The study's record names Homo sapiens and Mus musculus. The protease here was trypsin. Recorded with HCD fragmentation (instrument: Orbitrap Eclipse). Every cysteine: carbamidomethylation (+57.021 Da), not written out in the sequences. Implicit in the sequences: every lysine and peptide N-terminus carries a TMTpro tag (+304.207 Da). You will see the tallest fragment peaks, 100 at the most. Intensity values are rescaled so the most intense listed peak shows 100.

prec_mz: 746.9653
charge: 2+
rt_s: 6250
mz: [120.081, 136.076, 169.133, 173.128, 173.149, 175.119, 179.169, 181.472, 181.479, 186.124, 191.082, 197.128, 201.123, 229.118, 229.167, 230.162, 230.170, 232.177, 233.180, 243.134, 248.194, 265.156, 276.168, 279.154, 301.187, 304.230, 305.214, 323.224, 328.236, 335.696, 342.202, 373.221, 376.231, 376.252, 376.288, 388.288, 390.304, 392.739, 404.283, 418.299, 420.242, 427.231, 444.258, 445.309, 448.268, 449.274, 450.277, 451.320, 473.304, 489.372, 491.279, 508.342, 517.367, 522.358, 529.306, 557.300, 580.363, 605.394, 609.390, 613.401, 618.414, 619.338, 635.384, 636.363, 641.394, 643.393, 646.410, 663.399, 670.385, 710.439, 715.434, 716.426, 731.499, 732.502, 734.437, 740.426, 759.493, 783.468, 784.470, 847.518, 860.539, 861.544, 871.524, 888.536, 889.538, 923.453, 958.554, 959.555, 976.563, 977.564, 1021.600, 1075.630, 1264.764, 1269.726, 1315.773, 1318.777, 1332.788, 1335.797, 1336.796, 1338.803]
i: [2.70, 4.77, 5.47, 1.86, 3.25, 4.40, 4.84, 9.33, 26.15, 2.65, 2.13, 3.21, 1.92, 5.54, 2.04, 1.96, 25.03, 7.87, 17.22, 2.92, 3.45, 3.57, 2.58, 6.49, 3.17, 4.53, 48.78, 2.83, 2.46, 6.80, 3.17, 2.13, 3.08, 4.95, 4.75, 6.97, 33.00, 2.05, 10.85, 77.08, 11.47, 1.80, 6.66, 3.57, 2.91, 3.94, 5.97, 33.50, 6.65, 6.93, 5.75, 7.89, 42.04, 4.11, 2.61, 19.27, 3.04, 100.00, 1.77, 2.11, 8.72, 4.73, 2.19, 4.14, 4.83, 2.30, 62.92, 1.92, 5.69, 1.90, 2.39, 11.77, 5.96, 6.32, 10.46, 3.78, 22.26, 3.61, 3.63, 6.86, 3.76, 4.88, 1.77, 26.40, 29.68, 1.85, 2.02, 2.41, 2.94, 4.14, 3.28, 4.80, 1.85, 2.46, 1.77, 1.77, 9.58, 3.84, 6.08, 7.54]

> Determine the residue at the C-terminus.
Lysine, symbol K.

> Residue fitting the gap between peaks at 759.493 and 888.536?
Observed difference: 129.043. Matching residue: glutamate (E). Residue mass: 129.043.

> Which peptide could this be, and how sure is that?
  LVEIEPGK	99%

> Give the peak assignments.
y1 at 451.320 | y2 at 508.342 | y3 at 605.394 | y4 at 734.437 | y5 at 847.518 | y6 at 976.563 | y7 at 1075.630 | b1 at 418.299 | b2 at 517.367 | b3 at 646.410 | b4 at 759.493 | b5 at 888.536 | y4-H2O at 716.426 | y6-H2O at 958.554 | a1 at 390.304 | a2 at 489.372 | a3 at 618.414 | a4 at 731.499 | a5 at 860.539 | internal VE-CO at 201.123 | internal VE at 229.118 | internal EI at 243.134 | internal VEI at 342.202 | intact tag at 305.214 | b5 iso1 at 889.538 | y6-H2O iso1 at 959.555

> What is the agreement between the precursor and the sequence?
The mass error is +0.2 ppm, as the calculated m/z is 746.9652.